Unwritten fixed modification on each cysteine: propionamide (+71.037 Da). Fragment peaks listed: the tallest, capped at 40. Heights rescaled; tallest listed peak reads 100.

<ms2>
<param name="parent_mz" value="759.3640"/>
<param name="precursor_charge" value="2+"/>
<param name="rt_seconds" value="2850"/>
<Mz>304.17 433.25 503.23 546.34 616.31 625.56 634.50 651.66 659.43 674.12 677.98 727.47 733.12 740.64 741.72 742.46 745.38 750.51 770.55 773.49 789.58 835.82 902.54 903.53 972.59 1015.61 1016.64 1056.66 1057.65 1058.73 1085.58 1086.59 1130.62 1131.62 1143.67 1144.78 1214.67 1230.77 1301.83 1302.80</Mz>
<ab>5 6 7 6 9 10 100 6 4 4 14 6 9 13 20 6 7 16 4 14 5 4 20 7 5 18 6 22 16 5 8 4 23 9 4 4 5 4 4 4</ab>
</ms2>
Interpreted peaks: y2 = 304.17 | y3 = 433.25 | b4 = 503.23 | y4 = 546.34 | b5 = 616.31 | y10-18^2 = 625.56 | y10^2 = 634.50 | y5 = 659.43 | y11^2 = 677.98 | b6-18 = 727.47 | b6 = 745.38 | precursor-18^2 = 750.51 | y6 = 773.49 | y7 = 902.54 | y7 M+1 = 903.53 | b8 = 972.59 | y8 = 1015.61 | y8 M+1 = 1016.64 | b9 = 1085.58 | b9 M+1 = 1086.59 | y9 = 1130.62 | y9 M+1 = 1131.62 | b10 = 1214.67
Top hit: YSHDLENLIEER 99%
Backbone bonds with an ion: 10 of 11; Measured neutral mass: 1516.713 Da

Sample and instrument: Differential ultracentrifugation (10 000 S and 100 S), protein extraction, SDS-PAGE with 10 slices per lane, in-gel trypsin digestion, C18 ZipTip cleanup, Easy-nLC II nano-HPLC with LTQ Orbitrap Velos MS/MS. Recorded for this sample: run type: fraction series; organism: Methanosaeta and Candidatus Velamenicoccus archaeovorus (enrichment culture); material: cells; medium: methanogenic medium with limonene as carbon source; extract: 10 000 S pellet (10kS cells); fraction: gel slice 02. The proteins underwent trypsin digestion. The measurements used LTQ Orbitrap Velos as the mass spectrometer and CID for fragmentation. Low-resolution MS/MS; allow 0.5 m/z on fragment masses.